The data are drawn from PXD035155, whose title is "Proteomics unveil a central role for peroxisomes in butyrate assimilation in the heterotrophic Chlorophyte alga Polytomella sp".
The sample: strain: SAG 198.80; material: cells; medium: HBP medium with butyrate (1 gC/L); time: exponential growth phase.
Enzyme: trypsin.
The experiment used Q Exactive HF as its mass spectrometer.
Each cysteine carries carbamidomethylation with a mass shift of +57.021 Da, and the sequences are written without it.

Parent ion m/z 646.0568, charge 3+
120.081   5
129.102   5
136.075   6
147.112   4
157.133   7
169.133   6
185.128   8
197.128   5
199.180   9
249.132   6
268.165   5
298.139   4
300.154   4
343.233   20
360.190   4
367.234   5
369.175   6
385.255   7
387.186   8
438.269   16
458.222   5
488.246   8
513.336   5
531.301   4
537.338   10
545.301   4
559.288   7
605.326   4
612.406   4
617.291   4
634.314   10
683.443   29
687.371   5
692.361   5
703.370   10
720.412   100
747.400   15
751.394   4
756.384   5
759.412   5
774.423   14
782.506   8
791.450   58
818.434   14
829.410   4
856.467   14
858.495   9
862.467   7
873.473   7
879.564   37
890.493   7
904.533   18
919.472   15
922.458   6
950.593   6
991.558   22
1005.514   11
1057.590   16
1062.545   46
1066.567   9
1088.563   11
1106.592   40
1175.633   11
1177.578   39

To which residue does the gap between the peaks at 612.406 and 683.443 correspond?
Delta = 71.037; match: alanine (A) (residue mass 71.037).

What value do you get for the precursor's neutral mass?
1935.149 Da, which is the difference m/z − 1.00728 multiplied by 3.

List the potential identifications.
{"LAVSKPVYQAPVAVAVPVK": "secure"}

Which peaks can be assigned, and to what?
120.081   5 n/a
129.102   5 y1-H2O+
136.075   6 immonium Y
147.112   4 y1+
157.133   7 a2+
169.133   6 n/a
185.128   8 b2+
197.128   5 n/a
199.180   9 n/a
249.132   6 n/a
268.165   5 n/a
298.139   4 n/a
300.154   4 n/a
343.233   20 y3+
360.190   4 n/a
367.234   5 n/a
369.175   6 n/a
385.255   7 n/a
387.186   8 n/a
438.269   16 n/a
458.222   5 n/a
488.246   8 n/a
513.336   5 y5+
531.301   4 n/a
537.338   10 n/a
545.301   4 n/a
559.288   7 n/a
605.326   4 n/a
612.406   4 y6+
617.291   4 n/a
634.314   10 n/a
683.443   29 y7+
687.371   5 n/a
692.361   5 n/a
703.370   10 n/a
720.412   100 n/a
747.400   15 n/a
751.394   4 n/a
756.384   5 n/a
759.412   5 n/a
774.423   14 n/a
782.506   8 y8+
791.450   58 n/a
818.434   14 n/a
829.410   4 n/a
856.467   14 n/a
858.495   9 n/a
862.467   7 n/a
873.473   7 n/a
879.564   37 y9+
890.493   7 n/a
904.533   18 n/a
919.472   15 n/a
922.458   6 n/a
950.593   6 y10+
991.558   22 n/a
1005.514   11 n/a
1057.590   16 b10+
1062.545   46 n/a
1066.567   9 n/a
1088.563   11 n/a
1106.592   40 n/a
1175.633   11 n/a
1177.578   39 n/a

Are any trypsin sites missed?
Missed sites: 0.

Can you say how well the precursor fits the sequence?
m/z calculated: 646.0592. Resulting error: -3.7 ppm.